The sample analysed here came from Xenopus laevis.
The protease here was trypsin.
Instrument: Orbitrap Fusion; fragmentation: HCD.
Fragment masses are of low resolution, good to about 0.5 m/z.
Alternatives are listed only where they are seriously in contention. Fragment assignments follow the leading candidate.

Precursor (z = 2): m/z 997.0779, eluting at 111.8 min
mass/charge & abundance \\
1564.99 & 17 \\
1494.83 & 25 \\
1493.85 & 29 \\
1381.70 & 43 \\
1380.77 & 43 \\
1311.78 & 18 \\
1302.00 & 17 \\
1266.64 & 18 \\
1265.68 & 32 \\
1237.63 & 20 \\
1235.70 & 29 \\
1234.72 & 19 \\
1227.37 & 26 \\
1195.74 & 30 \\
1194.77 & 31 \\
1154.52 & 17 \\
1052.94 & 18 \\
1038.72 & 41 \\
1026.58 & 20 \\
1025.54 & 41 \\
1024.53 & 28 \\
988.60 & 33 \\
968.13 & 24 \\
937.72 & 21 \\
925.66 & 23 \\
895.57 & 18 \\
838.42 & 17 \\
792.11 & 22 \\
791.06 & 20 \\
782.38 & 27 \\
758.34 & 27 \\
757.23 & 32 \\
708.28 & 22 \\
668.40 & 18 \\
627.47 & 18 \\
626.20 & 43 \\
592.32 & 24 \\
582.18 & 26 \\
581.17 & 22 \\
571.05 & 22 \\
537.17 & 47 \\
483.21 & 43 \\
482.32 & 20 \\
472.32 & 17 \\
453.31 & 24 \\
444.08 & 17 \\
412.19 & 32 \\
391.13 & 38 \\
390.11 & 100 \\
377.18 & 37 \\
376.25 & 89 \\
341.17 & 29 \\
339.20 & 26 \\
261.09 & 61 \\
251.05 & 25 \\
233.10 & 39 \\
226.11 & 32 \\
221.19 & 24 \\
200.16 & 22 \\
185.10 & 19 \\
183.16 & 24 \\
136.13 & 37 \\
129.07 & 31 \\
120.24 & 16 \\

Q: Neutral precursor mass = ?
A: The value is 1992.141 Da, the product of (m/z − 1.00728) and 2.

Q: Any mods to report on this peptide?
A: Nope.

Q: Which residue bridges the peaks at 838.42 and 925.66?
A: The two peaks differ by 87.24; this matches serine (S), residue mass 87.03.

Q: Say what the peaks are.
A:
- y13, 1380.77
- y13 13C, 1381.70
- b5-NH3, 483.21
- y5, 626.20
- y9, 1038.72
- y12, 1265.68
- b4-NH3, 412.19
- y11, 1194.77
- y11 13C, 1195.74
- b3-NH3, 341.17
- y14, 1493.85
- b8-NH3, 782.38
- y14 13C, 1494.83
- y8, 925.66
- b13-NH3, 1237.63
- b5-H2O, 482.32
- y12 13C, 1266.64
- y7, 838.42
- a5, 472.32
- y15, 1564.99

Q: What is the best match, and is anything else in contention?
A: QTQAAIDAGVLSVLPQLLR
Confidence: near certain

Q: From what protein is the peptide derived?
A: Importin subunit alpha-1 (kpna2, P52171), residues 320 to 338; it is shared, with other genes numbering 3.

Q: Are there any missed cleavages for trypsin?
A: There are none.

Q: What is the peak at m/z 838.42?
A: m/z 838.42, ion y7, the last 7 residues (VLPQLLR), charge 1+.

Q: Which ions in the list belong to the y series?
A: y5, y7, y8, y9, y11, y12, y13, y14 and y15.